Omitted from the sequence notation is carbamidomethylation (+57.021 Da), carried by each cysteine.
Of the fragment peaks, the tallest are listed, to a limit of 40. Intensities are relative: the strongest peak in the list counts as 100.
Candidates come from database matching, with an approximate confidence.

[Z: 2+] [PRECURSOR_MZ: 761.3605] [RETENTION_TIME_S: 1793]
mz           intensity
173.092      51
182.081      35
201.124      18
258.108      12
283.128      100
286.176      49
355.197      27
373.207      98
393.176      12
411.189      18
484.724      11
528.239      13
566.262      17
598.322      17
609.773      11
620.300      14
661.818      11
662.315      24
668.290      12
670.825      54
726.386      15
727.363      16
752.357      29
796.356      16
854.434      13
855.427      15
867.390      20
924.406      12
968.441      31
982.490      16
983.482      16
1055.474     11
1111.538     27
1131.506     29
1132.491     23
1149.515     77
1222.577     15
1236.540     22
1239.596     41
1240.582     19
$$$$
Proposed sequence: TALSPQQQQ(+0.98)QQTY
Est. probability: 55%
Other possibilities: TALSPQQQQQ(+0.98)QTY 35%
The peaks do not settle the modification site.
Protein: Mechanosensitive cation channel TMEM63A (TMEM63A, O94886)
Observed mass: 1520.706 Da
Annotation (first sequence): 182.08: y1; 283.13: y2; 411.19: y3; 668.29: y5; 796.36: y6; 924.41: y7; 1149.52: y9; 1236.54: y10; 173.09: b2; 286.18: b3; 373.21: b4; 598.32: b6; 726.39: b7; 854.43: b8; 983.48: b9; 1111.54: b10; 1239.60: b11; 393.18: y3-H2O; 1131.51: y9-H2O; 1132.49: y9-NH3; 355.20: b4-H2O; 1222.58: b11-NH3; 752.36: p-H2O++; 201.12: internal LS; 258.11: internal QQ(+0.98)

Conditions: The sample comes from Homo sapiens. Fragmentation method: HCD.